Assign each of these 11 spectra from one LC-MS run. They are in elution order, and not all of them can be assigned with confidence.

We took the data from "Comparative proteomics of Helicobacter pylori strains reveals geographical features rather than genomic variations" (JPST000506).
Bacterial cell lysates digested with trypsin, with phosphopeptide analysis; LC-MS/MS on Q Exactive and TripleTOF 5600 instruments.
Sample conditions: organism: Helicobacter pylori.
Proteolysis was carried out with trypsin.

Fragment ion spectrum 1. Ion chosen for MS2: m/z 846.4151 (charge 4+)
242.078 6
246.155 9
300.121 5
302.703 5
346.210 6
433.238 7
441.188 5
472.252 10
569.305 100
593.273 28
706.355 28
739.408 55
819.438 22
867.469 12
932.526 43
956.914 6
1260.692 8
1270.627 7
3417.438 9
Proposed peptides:
1) ETLDQEPRPDFEQNLATTTTDIQGLPPEAR [0.60]
2) something else [0.40]
Matched peaks:
- y_2, 246.155
- y_4, 472.252
- y_5, 569.305
- y_7, 739.408
- y_8, 867.469

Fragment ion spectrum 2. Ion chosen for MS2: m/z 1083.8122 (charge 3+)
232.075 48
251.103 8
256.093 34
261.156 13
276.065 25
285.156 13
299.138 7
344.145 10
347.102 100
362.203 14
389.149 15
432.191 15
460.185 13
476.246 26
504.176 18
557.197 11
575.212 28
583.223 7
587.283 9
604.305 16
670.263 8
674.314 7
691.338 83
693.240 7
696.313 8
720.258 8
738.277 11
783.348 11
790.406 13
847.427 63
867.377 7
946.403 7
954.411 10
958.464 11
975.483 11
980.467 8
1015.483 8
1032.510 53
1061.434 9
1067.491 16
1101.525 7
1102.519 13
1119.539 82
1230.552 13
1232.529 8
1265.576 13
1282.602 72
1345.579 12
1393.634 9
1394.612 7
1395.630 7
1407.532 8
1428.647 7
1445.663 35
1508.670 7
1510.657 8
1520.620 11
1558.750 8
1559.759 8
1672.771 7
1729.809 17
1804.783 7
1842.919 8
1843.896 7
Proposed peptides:
1) AC(+57.02)DLDYSNGC(+57.02)HLLGNLYYSGQGVSQNTNK as its M+1 isotope [0.90]
Matched peaks:
- y_2, 261.156
- y_3, 362.203
- y_4, 476.246
- y_5, 604.305
- y_6, 691.338
- y_7, 790.406
- y_8, 847.427
- y_9, 975.483
- y_10, 1032.510
- y_11, 1119.539
- y_12, 1282.602
- y_13, 1445.663
- y_14, 1558.750
- y_16, 1729.809
- b_2, 232.075
- b_3, 347.102
- b_4, 460.185
- b_5, 575.212
- b_6, 738.277
- y_5-NH3, 587.283
- y_6-NH3, 674.314
- y_9-NH3, 958.464
- y_10-NH3, 1015.483
- y_11-H2O, 1101.525
- y_11-NH3, 1102.519
- y_12-NH3, 1265.576
- y_13-NH3, 1428.647
- b_5-H2O, 557.197
- a_4, 432.191
- int(YS), 251.103
- int(C(+57.02)D), 276.065
- int(LGN), 285.156
- int(DLD), 344.145
- int(C(+57.02)DL), 389.149
- int(C(+57.02)DLD), 504.176
- y_14 iso1, 1559.759

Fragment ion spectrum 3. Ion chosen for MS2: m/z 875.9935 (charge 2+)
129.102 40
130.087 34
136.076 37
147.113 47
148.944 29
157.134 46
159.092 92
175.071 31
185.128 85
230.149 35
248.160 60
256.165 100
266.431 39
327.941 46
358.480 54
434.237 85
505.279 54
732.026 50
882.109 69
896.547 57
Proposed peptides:
1) AIALAHDNTLLLAWTK [0.90]
Matched peaks:
- y_1, 147.113
- y_2, 248.160
- y_3, 434.237
- y_4, 505.279
- b_2, 185.128
- b_3, 256.165
- y_1-H2O, 129.102
- y_1-NH3, 130.087
- y_2-H2O, 230.149
- a_2, 157.134
- imm. W, 159.092

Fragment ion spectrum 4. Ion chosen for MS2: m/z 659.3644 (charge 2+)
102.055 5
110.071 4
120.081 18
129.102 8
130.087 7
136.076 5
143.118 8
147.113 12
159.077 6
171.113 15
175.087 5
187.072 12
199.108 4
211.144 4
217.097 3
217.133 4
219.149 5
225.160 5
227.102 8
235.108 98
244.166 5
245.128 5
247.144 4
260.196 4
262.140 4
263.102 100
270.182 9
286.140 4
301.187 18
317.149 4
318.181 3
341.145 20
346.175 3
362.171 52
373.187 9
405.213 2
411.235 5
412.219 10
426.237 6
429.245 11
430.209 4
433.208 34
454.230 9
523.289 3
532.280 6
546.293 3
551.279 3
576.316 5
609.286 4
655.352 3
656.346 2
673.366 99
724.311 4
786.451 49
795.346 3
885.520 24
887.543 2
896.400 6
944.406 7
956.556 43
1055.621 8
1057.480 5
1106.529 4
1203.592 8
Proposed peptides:
1) DFVAVLPFQGPK [0.99]
Matched peaks:
- y_1, 147.113
- y_2, 244.166
- y_3, 301.187
- y_4, 429.245
- y_5, 576.316
- y_6, 673.366
- y_7, 786.451
- y_8, 885.520
- y_9, 956.556
- y_10, 1055.621
- b_2, 263.102
- b_3, 362.171
- b_4, 433.208
- b_5, 532.280
- y_1-H2O, 129.102
- y_1-NH3, 130.087
- y_4-H2O, 411.235
- y_4-NH3, 412.219
- y_6-NH3, 656.346
- a_2, 235.108
- a_4, 405.213
- int(VA-CO), 143.118
- int(VA), 171.113
- int(LP), 211.144
- int(PF-CO), 217.133
- int(FV-CO), 219.149
- int(PF), 245.128
- int(FV), 247.144
- int(VAV), 270.182
- int(FVA), 318.181
- int(PFQ), 373.187
- int(PFQG), 430.209
- imm. F, 120.081

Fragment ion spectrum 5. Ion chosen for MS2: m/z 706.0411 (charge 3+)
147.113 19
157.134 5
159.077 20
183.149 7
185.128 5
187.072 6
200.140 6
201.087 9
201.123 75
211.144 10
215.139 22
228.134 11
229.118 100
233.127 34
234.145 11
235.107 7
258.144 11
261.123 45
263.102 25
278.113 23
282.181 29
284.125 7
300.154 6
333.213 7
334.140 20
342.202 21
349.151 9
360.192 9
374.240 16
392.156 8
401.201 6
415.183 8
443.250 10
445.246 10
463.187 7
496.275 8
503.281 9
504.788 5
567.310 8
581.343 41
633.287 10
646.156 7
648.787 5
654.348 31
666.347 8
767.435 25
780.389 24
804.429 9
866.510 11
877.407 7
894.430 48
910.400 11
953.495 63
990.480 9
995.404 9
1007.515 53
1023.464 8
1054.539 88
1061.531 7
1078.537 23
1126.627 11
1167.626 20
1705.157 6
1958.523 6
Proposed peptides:
1) DAPYVPLAYPYSVVPHLSK [0.90]
Matched peaks:
- y_1, 147.113
- y_2, 234.145
- y_5, 581.343
- y_8, 866.510
- y_10, 1126.627
- b_2, 187.072
- b_3, 284.125
- a_2, 159.077

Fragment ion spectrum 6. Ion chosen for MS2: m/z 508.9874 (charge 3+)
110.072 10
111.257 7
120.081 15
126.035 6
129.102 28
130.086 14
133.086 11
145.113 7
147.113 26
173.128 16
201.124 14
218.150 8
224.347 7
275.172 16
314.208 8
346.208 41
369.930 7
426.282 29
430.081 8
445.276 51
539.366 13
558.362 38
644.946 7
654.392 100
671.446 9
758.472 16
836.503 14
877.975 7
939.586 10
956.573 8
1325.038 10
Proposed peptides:
1) RVVALDLSLLVAGAK [0.99]
Matched peaks:
- y_1, 147.113
- y_2, 218.150
- y_3, 275.172
- y_4, 346.208
- y_5, 445.276
- y_6, 558.362
- y_7, 671.446
- y_8, 758.472
- b_4, 426.282
- b_5, 539.366
- b_6, 654.392
- y_1-H2O, 129.102
- y_1-NH3, 130.086
- y_2-NH3, 201.124
- b_2-NH3^2+, 120.081
- b_8-H2O, 836.503
- int(LSL), 314.208

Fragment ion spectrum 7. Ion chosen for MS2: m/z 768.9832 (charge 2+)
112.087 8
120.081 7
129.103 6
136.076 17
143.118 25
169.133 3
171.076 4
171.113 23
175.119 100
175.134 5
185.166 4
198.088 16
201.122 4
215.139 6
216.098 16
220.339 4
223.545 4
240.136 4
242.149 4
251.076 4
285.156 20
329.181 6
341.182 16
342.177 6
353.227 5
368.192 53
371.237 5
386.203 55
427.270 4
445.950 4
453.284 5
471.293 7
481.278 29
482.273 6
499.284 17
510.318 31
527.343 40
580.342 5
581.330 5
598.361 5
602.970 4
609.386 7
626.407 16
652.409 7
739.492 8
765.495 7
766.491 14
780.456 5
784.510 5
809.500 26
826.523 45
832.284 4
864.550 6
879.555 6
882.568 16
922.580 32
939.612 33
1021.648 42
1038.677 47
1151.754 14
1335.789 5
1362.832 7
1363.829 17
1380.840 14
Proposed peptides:
1) GLNTIVLSLVPVRR [0.99]
Matched peaks:
- y_1, 175.119
- y_4, 527.343
- y_5, 626.407
- y_6, 739.492
- y_7, 826.523
- y_8, 939.612
- y_9, 1038.677
- y_10, 1151.754
- b_2, 171.113
- b_3, 285.156
- b_4, 386.203
- b_5, 499.284
- b_6, 598.361
- b_13, 1362.832
- y_4-NH3, 510.318
- y_5-NH3, 609.386
- y_7-NH3, 809.500
- y_8-NH3, 922.580
- y_9-NH3, 1021.648
- b_4-H2O, 368.192
- b_5-H2O, 481.278
- b_6-H2O, 580.342
- b_6-NH3, 581.330
- b_8-H2O, 780.456
- a_2, 143.118
- a_5, 471.293
- int(NT-H2O), 198.088
- int(LS), 201.122
- int(TI), 215.139
- int(NT), 216.098
- int(LNT), 329.181
- int(PVR), 353.227
- imm. R-NH3, 112.087
- b_5-H2O iso1, 482.273

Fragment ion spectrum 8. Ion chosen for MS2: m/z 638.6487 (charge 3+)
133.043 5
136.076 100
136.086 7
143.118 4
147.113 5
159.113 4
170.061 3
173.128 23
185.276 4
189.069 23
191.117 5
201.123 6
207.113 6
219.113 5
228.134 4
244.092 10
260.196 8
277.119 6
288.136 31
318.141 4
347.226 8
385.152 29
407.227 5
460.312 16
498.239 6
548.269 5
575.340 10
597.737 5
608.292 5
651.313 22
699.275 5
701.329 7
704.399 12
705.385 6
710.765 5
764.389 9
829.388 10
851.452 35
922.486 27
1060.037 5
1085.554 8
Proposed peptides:
1) MGVLGQDQYAFEDLSLK [0.99]
Matched peaks:
- y_1, 147.113
- y_2, 260.196
- y_3, 347.226
- y_4, 460.312
- y_5, 575.340
- y_7, 851.452
- y_8, 922.486
- y_9, 1085.554
- b_2, 189.069
- b_3, 288.136
- b_7, 701.329
- b_8, 829.388
- int(LS-CO), 173.128
- int(AF-CO), 191.117
- int(LS), 201.123
- int(AF), 219.113
- int(QD), 244.092
- int(FE), 277.119
- imm. Y, 136.076

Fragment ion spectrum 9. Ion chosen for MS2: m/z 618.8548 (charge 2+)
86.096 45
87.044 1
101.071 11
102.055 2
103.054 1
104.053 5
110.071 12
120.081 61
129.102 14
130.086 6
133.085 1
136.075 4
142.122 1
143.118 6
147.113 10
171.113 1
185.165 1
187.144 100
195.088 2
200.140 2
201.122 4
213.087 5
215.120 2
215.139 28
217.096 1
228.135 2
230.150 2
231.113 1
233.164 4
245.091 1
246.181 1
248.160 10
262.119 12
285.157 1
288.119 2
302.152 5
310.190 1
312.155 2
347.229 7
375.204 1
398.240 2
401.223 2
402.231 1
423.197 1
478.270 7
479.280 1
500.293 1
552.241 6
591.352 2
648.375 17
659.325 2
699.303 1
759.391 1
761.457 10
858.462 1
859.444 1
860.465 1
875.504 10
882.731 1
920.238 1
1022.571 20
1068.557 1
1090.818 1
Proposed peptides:
1) TLFNLGLMVTK [0.99]
Matched peaks:
- y_1, 147.113
- y_2, 248.160
- y_3, 347.229
- y_4, 478.270
- y_5, 591.352
- y_6, 648.375
- y_7, 761.457
- y_8, 875.504
- y_9, 1022.571
- b_2, 215.139
- y_1-H2O, 129.102
- y_1-NH3, 130.086
- y_2-H2O, 230.150
- a_2, 187.144
- int(LG-CO), 143.118
- int(LG), 171.113
- int(NL-CO), 200.140
- int(VT), 201.122
- int(NL), 228.135
- int(MV), 231.113
- int(FN), 262.119
- int(NLG), 285.157
- int(GLM), 302.152
- int(LFN), 375.204
- int(NLGL), 398.240
- int(GLMV), 401.223
- imm. L/I, 86.096
- imm. M, 104.053
- imm. F, 120.081
- y_4 iso1, 479.280

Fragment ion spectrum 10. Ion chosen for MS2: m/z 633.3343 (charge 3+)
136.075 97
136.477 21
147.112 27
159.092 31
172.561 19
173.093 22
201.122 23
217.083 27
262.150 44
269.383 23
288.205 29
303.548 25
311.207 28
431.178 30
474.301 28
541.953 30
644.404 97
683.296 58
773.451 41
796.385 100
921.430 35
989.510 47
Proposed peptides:
1) HDTSLELLESEGISVLR [0.90]
Matched peaks:
- y_2, 288.205
- y_4, 474.301
- y_6, 644.404
- y_7, 773.451
- y_9, 989.510
- b_6, 683.296
- b_7, 796.385
- int(SL), 201.122
- int(DT), 217.083

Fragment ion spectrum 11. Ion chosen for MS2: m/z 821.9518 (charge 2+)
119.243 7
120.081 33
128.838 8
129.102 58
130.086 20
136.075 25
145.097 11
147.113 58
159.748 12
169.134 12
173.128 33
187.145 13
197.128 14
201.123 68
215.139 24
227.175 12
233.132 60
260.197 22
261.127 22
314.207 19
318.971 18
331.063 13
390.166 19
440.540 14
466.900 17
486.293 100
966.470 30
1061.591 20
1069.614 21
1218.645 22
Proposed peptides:
1) M(+15.99)LEALLELEVPEIK [0.90]
Matched peaks:
- y_1, 147.113
- y_2, 260.197
- y_4, 486.293
- y_9, 1069.614
- b_2, 261.127
- b_3, 390.166
- y_1-H2O, 129.102
- y_1-NH3, 130.086
- b_2-CH4SO, 197.128
- a_2, 233.132
- int(LL), 227.175